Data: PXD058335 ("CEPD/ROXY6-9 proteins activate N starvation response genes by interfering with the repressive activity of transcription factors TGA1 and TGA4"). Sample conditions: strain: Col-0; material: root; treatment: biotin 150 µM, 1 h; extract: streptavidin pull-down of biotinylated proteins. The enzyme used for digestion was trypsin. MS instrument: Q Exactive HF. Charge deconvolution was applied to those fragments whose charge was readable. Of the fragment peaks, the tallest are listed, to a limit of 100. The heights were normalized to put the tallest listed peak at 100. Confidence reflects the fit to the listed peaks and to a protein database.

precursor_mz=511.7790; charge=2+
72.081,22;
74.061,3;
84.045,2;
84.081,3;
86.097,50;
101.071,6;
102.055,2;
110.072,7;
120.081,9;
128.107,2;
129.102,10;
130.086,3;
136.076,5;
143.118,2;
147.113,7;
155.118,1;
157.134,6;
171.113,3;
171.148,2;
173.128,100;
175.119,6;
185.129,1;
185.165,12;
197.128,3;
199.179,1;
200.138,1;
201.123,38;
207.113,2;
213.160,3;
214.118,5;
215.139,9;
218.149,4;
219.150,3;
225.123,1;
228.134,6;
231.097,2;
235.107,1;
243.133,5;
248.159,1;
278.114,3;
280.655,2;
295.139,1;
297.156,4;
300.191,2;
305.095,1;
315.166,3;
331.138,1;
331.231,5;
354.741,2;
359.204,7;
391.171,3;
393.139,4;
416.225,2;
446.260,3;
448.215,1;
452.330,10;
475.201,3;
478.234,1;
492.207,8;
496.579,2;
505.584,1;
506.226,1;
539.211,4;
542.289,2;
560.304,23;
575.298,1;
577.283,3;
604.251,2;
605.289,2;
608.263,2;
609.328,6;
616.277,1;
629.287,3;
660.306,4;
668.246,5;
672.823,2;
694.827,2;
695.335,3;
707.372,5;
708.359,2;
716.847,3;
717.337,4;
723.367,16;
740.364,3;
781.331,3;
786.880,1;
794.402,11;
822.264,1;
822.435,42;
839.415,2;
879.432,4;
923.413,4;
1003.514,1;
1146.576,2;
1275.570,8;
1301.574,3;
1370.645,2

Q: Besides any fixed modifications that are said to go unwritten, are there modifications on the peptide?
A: No.

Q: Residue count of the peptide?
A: Its length is 9 residues.

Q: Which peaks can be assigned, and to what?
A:
y1 147.11
y2 218.15
y3 331.23
y4 446.26
y5 609.33
y6 723.37
y7 822.44
b2 201.12
b3 300.19
y1-H2O 129.10
y1-NH3 130.09
y2-H2O 200.14
a1 74.06
a2 173.13
internal-IA-CO 157.13
internal-IA 185.13
internal-VN 214.12
internal-NY 278.11
internal-NYD 393.14
internal-VNYD 492.21
internal-NYDI 506.23
imm. V 72.08
imm. K-NH3 84.08
imm. L/I 86.10
imm. Y 136.08

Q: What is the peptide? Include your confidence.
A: TVVNYDIAK [0.99]